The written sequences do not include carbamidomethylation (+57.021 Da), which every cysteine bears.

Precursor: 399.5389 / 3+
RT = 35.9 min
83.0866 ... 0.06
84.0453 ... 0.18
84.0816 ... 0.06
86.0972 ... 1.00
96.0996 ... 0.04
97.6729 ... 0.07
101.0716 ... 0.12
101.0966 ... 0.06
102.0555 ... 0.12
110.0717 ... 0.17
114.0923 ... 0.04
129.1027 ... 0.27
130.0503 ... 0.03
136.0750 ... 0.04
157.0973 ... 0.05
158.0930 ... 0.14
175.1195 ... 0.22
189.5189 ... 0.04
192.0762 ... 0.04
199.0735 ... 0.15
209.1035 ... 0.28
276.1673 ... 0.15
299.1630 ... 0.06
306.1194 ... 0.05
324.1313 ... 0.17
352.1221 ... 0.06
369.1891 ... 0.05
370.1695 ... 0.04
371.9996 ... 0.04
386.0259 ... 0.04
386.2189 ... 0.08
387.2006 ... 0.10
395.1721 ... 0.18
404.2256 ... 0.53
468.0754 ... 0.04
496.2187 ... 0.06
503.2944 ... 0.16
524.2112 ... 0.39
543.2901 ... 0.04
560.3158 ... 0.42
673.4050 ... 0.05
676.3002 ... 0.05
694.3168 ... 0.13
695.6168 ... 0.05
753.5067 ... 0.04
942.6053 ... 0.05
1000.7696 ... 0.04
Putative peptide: AHDAELGVQTR (prob. 99%)
Modifications: none
Molecular formula: C49H81N17O18
Theoretical neutral mass: 1195.5945 Da
Mass error: +0.3 ppm
Matched intensity: 82%
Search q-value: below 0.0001
Protein: Dnaj-like protein (LtaPh_3011400, A0A640KMY6)
Position in protein: 132-142
Observed mass: 1195.595 Da
Ions assigned:
83.0866 ... 0.06 none
84.0453 ... 0.18 imm E-H2O
84.0816 ... 0.06 none
86.0972 ... 1.00 imm L/I
96.0996 ... 0.04 none
97.6729 ... 0.07 none
101.0716 ... 0.12 imm Q
101.0966 ... 0.06 none
102.0555 ... 0.12 imm E
110.0717 ... 0.17 imm H
114.0923 ... 0.04 none
129.1027 ... 0.27 int(GV-CO)
130.0503 ... 0.03 none
136.0750 ... 0.04 none
157.0973 ... 0.05 int(GV)
158.0930 ... 0.14 y1-NH3
175.1195 ... 0.22 y1
189.5189 ... 0.04 none
192.0762 ... 0.04 none
199.0735 ... 0.15 none
209.1035 ... 0.28 b2
276.1673 ... 0.15 y2
299.1630 ... 0.06 none
306.1194 ... 0.05 b3-H2O
324.1313 ... 0.17 b3
352.1221 ... 0.06 none
369.1891 ... 0.05 none
370.1695 ... 0.04 none
371.9996 ... 0.04 none
386.0259 ... 0.04 none
386.2189 ... 0.08 y3-H2O
387.2006 ... 0.10 y3-NH3
395.1721 ... 0.18 b4
404.2256 ... 0.53 y3
468.0754 ... 0.04 none
496.2187 ... 0.06 a5
503.2944 ... 0.16 y4
524.2112 ... 0.39 b5
543.2901 ... 0.04 y5-NH3
560.3158 ... 0.42 y5
673.4050 ... 0.05 y6
676.3002 ... 0.05 b7-H2O
694.3168 ... 0.13 b7
695.6168 ... 0.05 none
753.5067 ... 0.04 none
942.6053 ... 0.05 none
1000.7696 ... 0.04 none

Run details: The study covers Leishmania tarentolae and Trypanosoma cruzi cruzi. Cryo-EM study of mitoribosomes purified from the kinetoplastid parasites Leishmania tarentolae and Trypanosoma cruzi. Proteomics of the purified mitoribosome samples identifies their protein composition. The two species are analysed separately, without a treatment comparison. The digest was prepared with trypsin. Instrument of acquisition: Q Exactive.